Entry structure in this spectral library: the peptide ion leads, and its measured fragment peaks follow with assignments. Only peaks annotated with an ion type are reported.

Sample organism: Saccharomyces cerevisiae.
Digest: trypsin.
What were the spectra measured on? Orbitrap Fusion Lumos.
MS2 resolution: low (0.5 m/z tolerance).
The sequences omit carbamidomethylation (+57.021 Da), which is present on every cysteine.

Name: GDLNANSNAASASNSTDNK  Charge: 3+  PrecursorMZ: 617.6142
261.3   781 "y(2)"; 286.2   371 "b(3)"
400.3   346 "b(4)"; 477.3   704 "y(4)"
546.3   354 "y(5)-H2O"; 564.4   935 "y(5)"
565.3   444 "y(5) isotope"; 836.3   343 "y(8)"
857.4   372 "b(9)"; 923.5   1000 "y(9)"
924.4   637 "y(9) isotope"
How sure: very strong, 99%

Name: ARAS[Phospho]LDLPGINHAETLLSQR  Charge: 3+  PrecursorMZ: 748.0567
175.2   212 "y(1)"; 211.1   241 "b(2)-NH3"
368.1   214 "b(4)-H3PO4"; 453.0   210 "b(8)^2"
466.4   197 "b(4) or b(13)^3"; 503.2   223 "y(4)"
596.3   449 "b(6)-H3PO4"; 614.6   738 "b(12)-H3PO4^2"
616.3   230 "y(5)"; 715.6   1000 "precursor-H3PO4^3"
717.3   633 "y(6)"; 718.7   427 "y(13)^2"
846.6   737 "y(7)"; 847.4   181 "y(7) isotope"
863.5   218 "b(9)-H3PO4"; 917.5   801 "y(8)"
918.5   320 "y(8) isotope"; 976.6   243 "b(10)-H3PO4"
1054.4   154 "y(9)"; 1090.6   299 "b(11)-H3PO4"
How sure: very strong, 99%

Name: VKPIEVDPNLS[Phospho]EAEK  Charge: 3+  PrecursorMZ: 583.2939
147.1   408 "y(1)"; 228.2   408 "b(2)"
258.1   177 "y(2)-H2O"; 276.1   178 "y(2)"
325.2   233 "b(3)"; 391.1   146 "b(7)^2"
435.5   929 "y(7)^2 or y(8)-H3PO4^2"; 458.2   205 "y(4)-H2O"
484.3   649 "y(8)^2"; 545.3   685 "y(5)-H3PO4"
546.3   195 "y(5)-H3PO4 isotope"; 567.4   345 "b(5)"
626.1   154 "y(5)-NH3"; 643.2   256 "y(5)"
658.4   691 "y(6)-H3PO4"; 659.3   177 "y(6)-H3PO4 isotope"
711.9   144 "y(13)-H3PO4^2"; 772.4   484 "y(7)-H3PO4"
773.5   145 "y(7)-H3PO4 isotope"; 869.4   1000 "y(8)-H3PO4"
870.5   445 "y(8)-H3PO4 isotope"; 967.4   455 "y(8)"
968.5   158 "y(8) isotope"; 992.5   145 "b(9)"
How sure: very strong, 98%

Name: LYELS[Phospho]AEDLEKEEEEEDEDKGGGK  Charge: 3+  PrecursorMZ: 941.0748
129.1   192 "y(1)-H2O"; 136.1   930 "Imm-Y"
249.1   1000 "a(2)"; 277.2   458 "b(2)"
318.2   292 "y(4)"; 406.2   172 "b(3)"
446.3   256 "y(5)"; 561.2   141 "y(6)"
690.4   185 "y(7)"; 739.3   110 "b(6)-H2O"
805.3   223 "y(8)"; 934.5   211 "y(9)"
968.4   158 "y(17)^2"; 1063.4   166 "y(10)"
1086.5   148 "a(9)"; 1103.4   401 "y(20)-H3PO4^2"
1159.9   319 "y(21)-H3PO4^2"; 1192.5   116 "y(11)"
How sure: very strong, 99%

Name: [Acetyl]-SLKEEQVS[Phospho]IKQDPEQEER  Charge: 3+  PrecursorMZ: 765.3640
175.2   96 "y(1)"; 304.2   138 "y(2)"
371.2   50 "b(3)"; 394.3   84 "y(6)^2"
482.3   77 "b(4)-H2O"; 500.3   114 "b(4)"
561.2   87 "y(4)"; 562.1   41 "y(4) isotope"
579.9   65 "y(9)^2"; 629.4   52 "b(5)"
648.1   66 "b(11)-H3PO4^2"; 705.8   99 "b(12)-H3PO4^2"
720.7   114 "y(12)-H3PO4^2"; 733.0   401 "precursor-H3PO4^3"
787.4   1000 "y(6)"; 788.4   340 "y(6) isotope"
849.1   98 "y(14)-H3PO4^2"; 902.4   188 "y(7)"
903.3   67 "y(7) isotope"; 913.6   206 "y(15)-H3PO4^2"
977.7   137 "y(16)-H3PO4^2"; 1013.5   97 "y(8)-NH3"
1030.5   263 "y(8)"; 1031.5   94 "y(8) isotope"
1158.6   126 "y(9)"; 1159.6   46 "y(9) isotope"
1340.8   35 "y(11)-H3PO4"
How sure: very strong, 99%